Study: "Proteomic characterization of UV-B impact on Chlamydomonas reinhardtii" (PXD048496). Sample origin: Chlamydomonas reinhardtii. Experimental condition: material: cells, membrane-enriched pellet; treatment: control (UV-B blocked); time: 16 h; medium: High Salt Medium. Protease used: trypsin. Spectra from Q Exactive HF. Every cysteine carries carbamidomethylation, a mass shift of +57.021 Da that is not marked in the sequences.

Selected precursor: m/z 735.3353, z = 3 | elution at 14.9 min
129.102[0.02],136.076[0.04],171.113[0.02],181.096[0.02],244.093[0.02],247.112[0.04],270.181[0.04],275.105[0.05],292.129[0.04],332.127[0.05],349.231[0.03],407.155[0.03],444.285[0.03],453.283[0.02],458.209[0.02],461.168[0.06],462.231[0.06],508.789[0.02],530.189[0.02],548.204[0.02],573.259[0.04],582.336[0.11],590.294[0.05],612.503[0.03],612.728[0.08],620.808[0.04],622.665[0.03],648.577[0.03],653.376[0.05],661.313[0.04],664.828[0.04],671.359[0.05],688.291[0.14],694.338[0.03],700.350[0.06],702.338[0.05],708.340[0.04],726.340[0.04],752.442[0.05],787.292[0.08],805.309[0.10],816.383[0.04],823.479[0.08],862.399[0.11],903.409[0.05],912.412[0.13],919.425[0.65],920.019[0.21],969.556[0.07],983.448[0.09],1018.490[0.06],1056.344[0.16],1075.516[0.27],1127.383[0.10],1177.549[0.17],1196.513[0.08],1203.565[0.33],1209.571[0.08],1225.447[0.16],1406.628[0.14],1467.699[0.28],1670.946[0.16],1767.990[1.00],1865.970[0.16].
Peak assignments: 462.231 = y5+, 590.294 = y6+, 862.399 = y9+, 919.425 = y10+, 1018.490 = y11+, 1075.516 = y12+, 1203.565 = y14+, 700.350 = y16++, 275.105 = b2+, 332.127 = b3+, 461.168 = b4+, 548.204 = b5+, 805.309 = b7+, 129.102 = y1-H2O+, 573.259 = y6-NH3+, 530.189 = b5-H2O+, 787.292 = b7-H2O+, 247.112 = a2+
Best candidate: (fo)-M(ox)VGESQEPVGAGVGGSQQGGSNK [85%]
PTMs: formylation on the N-terminus and oxidation on M1
Formula: C87H142N28O37S
Precursor mass error: +1.3 ppm
Explained intensity: 32%
From protein: Clp R domain-containing protein (CHLRE_43g760497v5, A0A2K3CMT5)
Taxon: Chlamydomonas reinhardtii